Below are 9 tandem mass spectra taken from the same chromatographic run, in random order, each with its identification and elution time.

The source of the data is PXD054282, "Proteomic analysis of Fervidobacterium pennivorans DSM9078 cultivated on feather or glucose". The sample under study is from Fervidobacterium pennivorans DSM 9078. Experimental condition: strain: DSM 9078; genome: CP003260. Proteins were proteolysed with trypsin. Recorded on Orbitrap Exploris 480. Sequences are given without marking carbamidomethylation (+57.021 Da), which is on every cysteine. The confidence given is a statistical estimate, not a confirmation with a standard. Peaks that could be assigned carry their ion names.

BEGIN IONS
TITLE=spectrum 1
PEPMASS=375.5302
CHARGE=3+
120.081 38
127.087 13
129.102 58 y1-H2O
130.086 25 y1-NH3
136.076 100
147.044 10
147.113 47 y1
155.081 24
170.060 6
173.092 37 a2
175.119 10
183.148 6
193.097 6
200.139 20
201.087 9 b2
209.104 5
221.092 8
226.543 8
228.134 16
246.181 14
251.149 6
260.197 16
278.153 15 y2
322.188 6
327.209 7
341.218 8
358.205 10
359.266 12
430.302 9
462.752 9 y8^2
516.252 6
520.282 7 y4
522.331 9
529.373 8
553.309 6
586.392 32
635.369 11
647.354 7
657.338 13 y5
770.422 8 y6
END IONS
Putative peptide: AEGPLHLEMK
Reliability: 99%
RT (min): 40.2

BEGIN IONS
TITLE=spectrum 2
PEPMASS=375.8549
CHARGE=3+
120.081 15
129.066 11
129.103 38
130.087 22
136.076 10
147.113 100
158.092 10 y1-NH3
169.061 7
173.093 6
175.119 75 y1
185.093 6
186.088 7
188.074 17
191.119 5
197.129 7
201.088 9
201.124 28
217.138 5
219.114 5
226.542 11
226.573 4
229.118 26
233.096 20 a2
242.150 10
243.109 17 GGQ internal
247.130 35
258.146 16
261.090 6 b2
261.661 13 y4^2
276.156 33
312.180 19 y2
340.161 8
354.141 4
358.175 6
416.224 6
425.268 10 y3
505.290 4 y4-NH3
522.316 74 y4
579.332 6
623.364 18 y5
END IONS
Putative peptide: MEGGQTPLHR
Reliability: 99%
RT (min): 18.4

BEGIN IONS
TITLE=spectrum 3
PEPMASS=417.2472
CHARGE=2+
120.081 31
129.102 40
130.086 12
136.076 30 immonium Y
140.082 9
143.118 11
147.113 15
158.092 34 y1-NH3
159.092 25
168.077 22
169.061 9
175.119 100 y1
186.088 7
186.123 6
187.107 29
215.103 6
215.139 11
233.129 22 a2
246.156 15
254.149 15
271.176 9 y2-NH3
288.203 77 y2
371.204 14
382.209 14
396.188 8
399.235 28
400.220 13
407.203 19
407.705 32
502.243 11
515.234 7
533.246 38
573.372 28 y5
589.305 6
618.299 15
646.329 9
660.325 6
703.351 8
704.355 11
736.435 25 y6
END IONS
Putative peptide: PYTAIIR
Reliability: 95%
RT (min): 37.4

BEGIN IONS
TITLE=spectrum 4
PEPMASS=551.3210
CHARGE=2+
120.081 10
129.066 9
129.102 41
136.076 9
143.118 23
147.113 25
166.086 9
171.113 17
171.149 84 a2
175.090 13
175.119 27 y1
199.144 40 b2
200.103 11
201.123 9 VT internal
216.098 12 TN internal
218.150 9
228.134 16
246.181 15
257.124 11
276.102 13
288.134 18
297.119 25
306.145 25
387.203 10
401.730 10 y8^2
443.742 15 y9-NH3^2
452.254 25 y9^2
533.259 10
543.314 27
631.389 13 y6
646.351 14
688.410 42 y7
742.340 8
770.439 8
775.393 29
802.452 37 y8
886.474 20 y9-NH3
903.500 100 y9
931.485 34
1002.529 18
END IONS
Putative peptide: VVTNGGGTIKR
Reliability: 99%
RT (min): 32.1

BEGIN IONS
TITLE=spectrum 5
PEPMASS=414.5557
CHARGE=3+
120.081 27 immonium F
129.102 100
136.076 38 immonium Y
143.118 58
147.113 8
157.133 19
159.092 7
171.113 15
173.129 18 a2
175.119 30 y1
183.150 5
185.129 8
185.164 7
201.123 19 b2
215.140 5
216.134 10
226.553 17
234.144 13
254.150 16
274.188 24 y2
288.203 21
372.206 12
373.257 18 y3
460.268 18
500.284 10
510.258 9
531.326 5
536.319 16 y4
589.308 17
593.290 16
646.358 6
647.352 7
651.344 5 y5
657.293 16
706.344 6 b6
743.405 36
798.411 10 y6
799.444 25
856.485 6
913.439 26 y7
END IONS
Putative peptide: LSKDFDYVVR
Reliability: 99%
RT (min): 42.8

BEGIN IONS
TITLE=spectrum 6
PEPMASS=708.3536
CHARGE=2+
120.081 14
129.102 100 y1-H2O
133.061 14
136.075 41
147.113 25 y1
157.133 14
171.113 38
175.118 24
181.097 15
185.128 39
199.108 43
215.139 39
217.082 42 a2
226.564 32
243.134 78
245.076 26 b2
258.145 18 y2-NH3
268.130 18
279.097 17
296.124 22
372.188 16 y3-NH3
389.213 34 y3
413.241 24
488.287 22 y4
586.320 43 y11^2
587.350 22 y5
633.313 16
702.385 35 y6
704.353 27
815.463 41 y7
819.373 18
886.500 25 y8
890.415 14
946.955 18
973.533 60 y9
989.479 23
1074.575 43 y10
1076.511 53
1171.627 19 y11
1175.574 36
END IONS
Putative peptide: DEPTSALDVVNQK
Reliability: 99%
RT (min): 53.9

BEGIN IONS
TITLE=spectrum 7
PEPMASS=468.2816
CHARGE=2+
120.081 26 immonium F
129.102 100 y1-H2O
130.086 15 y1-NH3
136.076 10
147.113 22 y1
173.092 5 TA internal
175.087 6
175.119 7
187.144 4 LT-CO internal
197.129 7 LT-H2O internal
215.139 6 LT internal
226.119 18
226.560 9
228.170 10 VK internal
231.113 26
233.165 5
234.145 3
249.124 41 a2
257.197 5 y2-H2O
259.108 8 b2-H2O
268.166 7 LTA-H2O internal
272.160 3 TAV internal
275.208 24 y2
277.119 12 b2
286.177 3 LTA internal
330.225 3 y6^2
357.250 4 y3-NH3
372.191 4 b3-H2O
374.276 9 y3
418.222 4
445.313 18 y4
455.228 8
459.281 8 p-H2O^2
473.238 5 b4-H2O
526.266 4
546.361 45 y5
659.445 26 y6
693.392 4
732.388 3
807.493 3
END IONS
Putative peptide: EFLTAVKK
Reliability: 99%
RT (min): 27.1

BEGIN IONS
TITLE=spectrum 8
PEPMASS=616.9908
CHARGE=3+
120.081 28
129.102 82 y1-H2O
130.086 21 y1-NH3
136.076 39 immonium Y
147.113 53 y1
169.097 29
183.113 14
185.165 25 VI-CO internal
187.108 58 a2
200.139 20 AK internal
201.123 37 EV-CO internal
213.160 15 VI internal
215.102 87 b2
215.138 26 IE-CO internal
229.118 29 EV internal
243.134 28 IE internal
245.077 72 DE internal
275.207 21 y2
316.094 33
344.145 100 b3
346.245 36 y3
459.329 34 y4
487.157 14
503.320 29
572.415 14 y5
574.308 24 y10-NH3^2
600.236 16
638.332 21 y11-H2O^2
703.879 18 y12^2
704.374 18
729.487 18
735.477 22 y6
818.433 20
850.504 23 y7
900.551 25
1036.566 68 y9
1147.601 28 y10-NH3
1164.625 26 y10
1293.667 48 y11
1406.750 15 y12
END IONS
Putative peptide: VDEVIEQGEDYIIAKK
Reliability: 99%
RT (min): 63.8

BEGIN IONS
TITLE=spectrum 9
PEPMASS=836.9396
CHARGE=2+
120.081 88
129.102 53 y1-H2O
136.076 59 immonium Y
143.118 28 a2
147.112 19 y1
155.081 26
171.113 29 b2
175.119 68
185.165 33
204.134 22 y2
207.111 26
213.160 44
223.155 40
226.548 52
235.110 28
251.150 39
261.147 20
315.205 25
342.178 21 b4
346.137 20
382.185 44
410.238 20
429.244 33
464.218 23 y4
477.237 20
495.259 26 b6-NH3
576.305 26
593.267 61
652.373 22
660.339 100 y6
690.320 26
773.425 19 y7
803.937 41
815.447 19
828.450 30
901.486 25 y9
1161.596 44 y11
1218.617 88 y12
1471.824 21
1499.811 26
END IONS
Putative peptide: GLGNIGPYGALPVMEGK
Reliability: 99%
RT (min): 81.5